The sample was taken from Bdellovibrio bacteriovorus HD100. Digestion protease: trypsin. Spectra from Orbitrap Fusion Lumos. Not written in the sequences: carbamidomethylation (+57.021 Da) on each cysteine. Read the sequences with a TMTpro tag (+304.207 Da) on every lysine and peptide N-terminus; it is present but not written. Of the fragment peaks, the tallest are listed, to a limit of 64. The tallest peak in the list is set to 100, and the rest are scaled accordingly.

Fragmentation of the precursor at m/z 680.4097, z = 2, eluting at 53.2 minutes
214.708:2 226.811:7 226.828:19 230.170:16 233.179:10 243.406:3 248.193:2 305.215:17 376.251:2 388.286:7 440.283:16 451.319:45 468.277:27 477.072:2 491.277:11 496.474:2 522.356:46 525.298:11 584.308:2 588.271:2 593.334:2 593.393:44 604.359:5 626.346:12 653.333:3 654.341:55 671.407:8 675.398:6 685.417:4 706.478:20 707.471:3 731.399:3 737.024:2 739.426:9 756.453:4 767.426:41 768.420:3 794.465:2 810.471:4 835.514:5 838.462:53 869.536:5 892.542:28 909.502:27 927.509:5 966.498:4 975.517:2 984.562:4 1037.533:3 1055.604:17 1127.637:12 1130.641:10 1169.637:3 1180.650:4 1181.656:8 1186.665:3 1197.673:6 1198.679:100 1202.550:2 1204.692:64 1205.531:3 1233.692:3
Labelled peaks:
y(1)+ +K 451.32
y(2)+ +A 522.36
y(3)+ +A 593.39
y(4)+ +I 706.48
y(5)+ +E 835.51
y(6)+ +G 892.54
b(1)+ +Y 468.28
b(2)+ +G 525.30
b(3)+ +E 654.34
b(4)+ +I 767.43
b(5)+ +A 838.46
b(6)+ +A 909.50
a(1)+ 440.28
a(3)+ 626.35
a(4)+ 739.43
a(5)+ 810.47
prec-H2O++ 671.41
whole tag 305.22
Plausible peptides:
  YGEIAAK 98%
PTMs: only the fixed ones
Molecular formula: C50[13C]14H104N10[15N]4O17
Calculated mass: 1358.8055 Da
Matched intensity: 55%
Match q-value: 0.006
Species: Bdellovibrio bacteriovorus
Measured neutral mass: 1358.805 Da